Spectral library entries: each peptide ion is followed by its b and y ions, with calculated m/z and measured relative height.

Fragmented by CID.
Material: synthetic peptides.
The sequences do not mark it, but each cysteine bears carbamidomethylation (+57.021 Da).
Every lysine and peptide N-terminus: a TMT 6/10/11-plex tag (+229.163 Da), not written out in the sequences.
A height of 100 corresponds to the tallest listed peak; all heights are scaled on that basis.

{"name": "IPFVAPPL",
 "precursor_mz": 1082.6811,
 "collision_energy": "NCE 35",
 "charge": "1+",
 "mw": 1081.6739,
 "mz": [326.2074, 343.2543, 397.2445, 440.3070, 587.3754, 643.3813, 686.4438, 740.4341, 757.4810, 854.5338],
 "intensity": [9, 20, 2, 1, 12, 1, 37, 14, 100, 3],
 "assignment": ["y3+", "b1+", "y4+", "b2+", "b3+", "y6+", "b4+", "y7+", "b5+", "b6+"]}

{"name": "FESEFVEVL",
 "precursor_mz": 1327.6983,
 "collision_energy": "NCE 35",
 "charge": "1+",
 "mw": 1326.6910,
 "mz": [506.2812, 593.3132, 722.3558, 869.4243, 968.4927, 1097.5353, 1196.6036],
 "intensity": [6, 4, 20, 36, 46, 90, 100],
 "assignment": ["b2+", "b3+", "b4+", "b5+", "b6+", "b7+", "b8+"]}

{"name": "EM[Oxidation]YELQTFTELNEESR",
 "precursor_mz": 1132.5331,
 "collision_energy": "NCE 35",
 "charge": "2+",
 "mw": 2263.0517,
 "mz": [359.2128, 391.1936, 489.2303, 506.2482, 520.2361, 562.7646, 634.2791, 669.3115, 677.3177, 733.8597, 747.3632, 798.3541, 876.4058, 911.4382, 977.4534, 1039.4967, 1140.5444, 1225.5696, 1287.6129, 1353.6281, 1388.6605, 1466.7122, 1517.7031, 1595.7548, 1630.7872, 1744.8301, 1758.8181, 1873.8727, 1905.8535],
 "intensity": [23, 11, 1, 8, 8, 1, 25, 10, 3, 7, 75, 47, 34, 28, 65, 41, 6, 100, 15, 61, 12, 88, 20, 31, 18, 7, 23, 10, 14],
 "assignment": ["b1+", "y3+", "y8++", "b2+", "y4+", "y9++", "y5+", "b3+", "y11++", "y12++", "y6+", "b4+", "y7+", "b5+", "y8+", "b6+", "b7+", "y10+", "b8+", "y11+", "b9+", "y12+", "b10+", "y13+", "b11+", "b12+", "y14+", "b13+", "y15+"]}

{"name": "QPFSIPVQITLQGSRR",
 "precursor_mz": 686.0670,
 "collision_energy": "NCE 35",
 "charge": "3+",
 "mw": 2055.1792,
 "mz": [331.2201, 358.2288, 409.2356, 475.2736, 529.8069, 602.3500, 603.3322, 627.8675, 689.3820, 801.4597, 802.4661, 817.4639, 849.9861, 941.5410, 998.5872, 1126.6458, 1239.7299, 1254.7277],
 "intensity": [1, 16, 1, 1, 1, 2, 2, 5, 4, 5, 23, 2, 100, 20, 4, 2, 1, 1],
 "assignment": ["y2+", "b1+", "y7++", "y4+", "y9++", "b3+", "y5+", "y11++", "b4+", "y14++", "b5+", "y7+", "y15++", "b15++", "b7+", "b8+", "b9+", "y11+"]}

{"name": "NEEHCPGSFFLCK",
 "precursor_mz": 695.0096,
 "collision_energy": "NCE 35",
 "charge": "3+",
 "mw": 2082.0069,
 "mz": [325.1989, 344.2131, 370.1823, 376.2757, 398.7331, 450.1976, 472.2673, 473.2557, 498.7240, 527.2347, 536.3064, 570.7507, 592.8204, 602.2983, 644.2849, 649.3904, 672.8358, 717.8191, 739.3572, 741.3652, 774.3611, 796.4589, 805.8865, 854.3765, 870.4078, 899.3879, 943.5273, 1030.5593, 1053.4622, 1087.5808, 1140.4941, 1184.6335, 1287.5625, 1344.6642],
 "intensity": [1, 3, 19, 27, 2, 65, 2, 16, 3, 27, 100, 18, 75, 25, 19, 85, 40, 52, 58, 8, 69, 73, 5, 17, 2, 84, 29, 11, 1, 6, 1, 39, 1, 1],
 "assignment": ["y3++", "b1+", "b4++", "y1+", "y4++", "b5++", "y5++", "b2+", "b6++", "b7++", "y2+", "b8++", "y8++", "b3+", "b9++", "y3+", "y9++", "b10++", "b4+", "y10++", "b11++", "y4+", "y11++", "b12++", "y12++", "b5+", "y5+", "y6+", "b7+", "y7+", "b8+", "y8+", "b9+", "y9+"]}

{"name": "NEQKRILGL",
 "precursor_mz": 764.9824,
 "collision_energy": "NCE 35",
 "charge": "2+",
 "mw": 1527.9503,
 "mz": [344.2131, 464.8289, 473.2557, 479.7897, 528.8582, 557.8403, 571.3926, 593.3795, 601.3143, 614.3823, 670.9244, 699.4351, 928.6505, 958.5722, 1056.7091, 1185.7517, 1340.8414],
 "intensity": [15, 2, 29, 3, 49, 50, 15, 9, 15, 58, 100, 100, 11, 9, 26, 10, 1],
 "assignment": ["b1+", "y6++", "b2+", "b4++", "y7++", "b5++", "y5+", "y8++", "b3+", "b6++", "b7++", "b8++", "y6+", "b4+", "y7+", "y8+", "b7+"]}

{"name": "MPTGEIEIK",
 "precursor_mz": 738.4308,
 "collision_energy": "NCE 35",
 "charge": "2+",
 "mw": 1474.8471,
 "mz": [361.2107, 376.2757, 458.2635, 489.3598, 558.3291, 559.3112, 616.3326, 618.4024, 731.4865, 745.3752, 858.4592, 860.5291, 917.5505, 987.5018, 1018.5982, 1100.5859, 1115.6510],
 "intensity": [33, 21, 2, 19, 7, 4, 2, 12, 13, 7, 6, 4, 7, 20, 4, 14, 100],
 "assignment": ["b1+", "y1+", "b2+", "y2+", "y8++", "b3+", "b4+", "y3+", "y4+", "b5+", "b6+", "y5+", "y6+", "b7+", "y7+", "b8+", "y8+"]}

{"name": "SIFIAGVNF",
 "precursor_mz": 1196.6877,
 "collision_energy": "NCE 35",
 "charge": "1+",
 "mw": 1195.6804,
 "mz": [430.2863, 577.3547, 690.4388, 761.4759, 767.4086, 818.4974, 917.5658, 1031.6086],
 "intensity": [12, 46, 59, 55, 1, 73, 100, 50],
 "assignment": ["b2+", "b3+", "b4+", "b5+", "y7+", "b6+", "b7+", "b8+"]}

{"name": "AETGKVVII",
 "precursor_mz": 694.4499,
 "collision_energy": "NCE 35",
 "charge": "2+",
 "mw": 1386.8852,
 "mz": [301.2073, 430.2499, 473.2921, 522.8263, 531.2976, 572.3605, 628.9026, 800.5807, 857.6022, 958.6498, 1044.6454, 1087.6924, 1143.7137],
 "intensity": [3, 7, 12, 37, 2, 100, 85, 1, 3, 8, 1, 5, 1],
 "assignment": ["b1+", "b2+", "b5++", "b6++", "b3+", "b7++", "b8++", "y5+", "y6+", "y7+", "b6+", "y8+", "b7+"]}

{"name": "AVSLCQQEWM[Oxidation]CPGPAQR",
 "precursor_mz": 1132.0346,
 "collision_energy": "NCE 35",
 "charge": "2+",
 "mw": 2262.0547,
 "mz": [400.2757, 487.3078, 600.3918, 625.3416, 760.4225, 785.3723, 888.4811, 932.4077, 1016.5396, 1118.4869, 1145.5823, 1247.5295, 1331.6615, 1375.5881, 1478.6969, 1638.7275, 1663.6774, 1863.7935],
 "intensity": [25, 25, 25, 100, 25, 62, 38, 25, 50, 12, 88, 25, 50, 12, 25, 25, 25, 25],
 "assignment": ["b2+", "b3+", "b4+", "y6+", "b5+", "y7+", "b6+", "y8+", "b7+", "y9+", "b8+", "y10+", "b9+", "y11+", "b10+", "b11+", "y13+", "y15+"]}

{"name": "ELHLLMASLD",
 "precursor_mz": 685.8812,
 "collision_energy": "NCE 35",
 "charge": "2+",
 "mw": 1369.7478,
 "mz": [359.2128, 405.1980, 418.2656, 472.2969, 483.7858, 519.3044, 536.2385, 562.8204, 609.3558, 619.3624, 649.3225, 722.4398, 835.5239, 966.5644, 1037.6016],
 "intensity": [2, 5, 81, 5, 86, 100, 7, 56, 19, 5, 5, 21, 33, 16, 7],
 "assignment": ["b1+", "y4+", "b5++", "b2+", "b6++", "b7++", "y5+", "b8++", "b3+", "b9++", "y6+", "b4+", "b5+", "b6+", "b7+"]}

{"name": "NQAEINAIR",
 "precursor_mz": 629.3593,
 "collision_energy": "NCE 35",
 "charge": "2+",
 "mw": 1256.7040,
 "mz": [288.2030, 344.2131, 359.2401, 393.7271, 457.7563, 472.2717, 473.2831, 543.3088, 586.3671, 672.3514, 715.4097, 785.4355, 786.4468, 899.4784, 914.5054, 970.5155, 1083.5996],
 "intensity": [3, 23, 5, 1, 2, 22, 10, 24, 72, 100, 17, 34, 37, 22, 30, 59, 38],
 "assignment": ["y2+", "b1+", "y3+", "y7++", "y8++", "b2+", "y4+", "b3+", "y5+", "b4+", "y6+", "b5+", "y7+", "b6+", "y8+", "b7+", "b8+"]}